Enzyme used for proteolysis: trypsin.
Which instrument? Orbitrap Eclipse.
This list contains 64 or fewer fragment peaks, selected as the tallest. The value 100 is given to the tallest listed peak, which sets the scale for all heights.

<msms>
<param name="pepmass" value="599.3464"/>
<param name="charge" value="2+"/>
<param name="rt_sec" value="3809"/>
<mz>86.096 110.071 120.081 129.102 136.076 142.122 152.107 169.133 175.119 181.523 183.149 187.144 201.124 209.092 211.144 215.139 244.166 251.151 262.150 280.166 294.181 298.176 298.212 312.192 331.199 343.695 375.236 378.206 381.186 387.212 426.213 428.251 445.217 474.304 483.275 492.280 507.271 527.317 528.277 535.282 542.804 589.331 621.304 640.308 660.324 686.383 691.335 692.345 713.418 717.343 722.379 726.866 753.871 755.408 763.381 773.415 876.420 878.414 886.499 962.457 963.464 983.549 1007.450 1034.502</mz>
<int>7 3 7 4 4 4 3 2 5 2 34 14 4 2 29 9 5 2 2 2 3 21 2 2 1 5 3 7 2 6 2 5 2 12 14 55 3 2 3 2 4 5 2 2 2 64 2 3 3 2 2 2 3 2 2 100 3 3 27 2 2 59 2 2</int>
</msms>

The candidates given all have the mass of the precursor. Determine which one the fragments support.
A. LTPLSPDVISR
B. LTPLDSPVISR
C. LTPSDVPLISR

Which one? A, LTPLSPDVISR. Matches (b and y ions) = 15 for A, 12 for B and 9 for C.

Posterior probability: 0.99
Annotation: 175.12 is y(1); 262.15 is y(2); 375.24 is y(3); 474.30 is y(4); 589.33 is y(5); 686.38 is y(6); 343.70 is y(6)²⁺; 773.42 is y(7); 387.21 is y(7)²⁺; 886.50 is y(8); 983.55 is y(9); 492.28 is y(9)²⁺; 542.80 is y(10)²⁺; 215.14 is b(2); 312.19 is b(3); 755.41 is y(7)-H2O; 378.21 is y(7)-H2O²⁺; 483.28 is y(9)-H2O²⁺; 294.18 is b(3)-H2O; 187.14 is a(2); 183.15 is internal PL-CO; 201.12 is internal LS; 211.14 is internal PL; 280.17 is internal PLS-H2O; 298.18 is internal PLS; 86.10 is L/I immonium